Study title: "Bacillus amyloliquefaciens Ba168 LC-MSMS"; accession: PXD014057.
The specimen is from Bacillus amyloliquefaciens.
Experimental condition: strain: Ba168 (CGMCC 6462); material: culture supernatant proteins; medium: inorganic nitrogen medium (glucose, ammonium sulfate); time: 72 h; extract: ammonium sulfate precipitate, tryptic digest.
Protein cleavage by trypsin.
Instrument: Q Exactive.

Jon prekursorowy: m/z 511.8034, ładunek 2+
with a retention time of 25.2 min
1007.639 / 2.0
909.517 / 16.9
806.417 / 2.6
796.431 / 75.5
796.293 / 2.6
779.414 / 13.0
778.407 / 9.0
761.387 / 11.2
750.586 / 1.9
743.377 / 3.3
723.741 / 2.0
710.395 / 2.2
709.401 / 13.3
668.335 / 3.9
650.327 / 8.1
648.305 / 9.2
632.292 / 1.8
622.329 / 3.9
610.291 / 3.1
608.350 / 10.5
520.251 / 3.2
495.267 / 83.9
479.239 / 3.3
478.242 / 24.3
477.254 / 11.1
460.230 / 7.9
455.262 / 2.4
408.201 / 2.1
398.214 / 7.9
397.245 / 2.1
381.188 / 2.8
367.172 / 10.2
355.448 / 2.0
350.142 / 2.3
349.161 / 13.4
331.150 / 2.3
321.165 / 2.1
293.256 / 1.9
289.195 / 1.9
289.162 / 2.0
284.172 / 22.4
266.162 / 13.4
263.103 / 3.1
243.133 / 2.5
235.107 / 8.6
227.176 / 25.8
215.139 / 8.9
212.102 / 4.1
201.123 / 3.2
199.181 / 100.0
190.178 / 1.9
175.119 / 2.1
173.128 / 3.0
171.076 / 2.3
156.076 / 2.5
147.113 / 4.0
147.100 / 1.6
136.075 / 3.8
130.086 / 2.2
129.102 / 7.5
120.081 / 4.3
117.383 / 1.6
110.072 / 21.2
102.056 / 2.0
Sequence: ILSTLPNHK - high, 99%
Formula: C46H79N13O13 | Calculated monoisotopic mass: 1021.5920 Da | Error: +0.2 ppm | Intensity explained: 75% | Neutral mass: 1021.592 Da | Peptide ends: one end was not made by the enzyme
What each peak is: 147.113: y1+ +K; 284.172: y2+ +H; 398.214: y3+ +N; 495.267: y4+ +P; 608.350: y5+ +L; 709.401: y6+ +T; 796.431: y7+ +S; 909.517: y8+ +L; 455.262: y8++; 227.176: b2+ +IL; 129.102: y1-H2O+; 130.086: y1-NH3+; 266.162: y2-H2O+; 381.188: y3-NH3+; 477.254: y4-H2O+; 478.242: y4-NH3+; 397.245: b4-H2O+; 199.181: a2+; 173.128: int. LS-CO; 201.123: int. LS; 212.102: int. PN; 215.139: int. TL; 349.161: int. PNH; 110.072: Imm-H